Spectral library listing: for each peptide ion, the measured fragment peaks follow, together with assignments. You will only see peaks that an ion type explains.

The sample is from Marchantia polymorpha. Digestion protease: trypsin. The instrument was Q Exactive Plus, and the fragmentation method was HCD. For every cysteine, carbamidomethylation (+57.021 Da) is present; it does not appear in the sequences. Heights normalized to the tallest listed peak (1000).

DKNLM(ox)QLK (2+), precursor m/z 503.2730
> 101.071 = 108 = immonium Q
> 129.102 = 1000 = y1-H2O
> 130.086 = 215 = y1-NH3
> 147.113 = 489 = y1
> 226.118 = 317 = b2-H2O
> 244.128 = 187 = b2
> 260.196 = 106 = y2
> 445.758 = 107 = y7^2+
> 471.276 = 245 = p-CH4SO^2+
> 494.762 = 129 = p-NH3^2+
> 535.288 = 133 = y4
> 648.373 = 111 = y5
> 698.419 = 222 = y6-CH4SO
> 762.417 = 336 = y6
Match confidence: 99%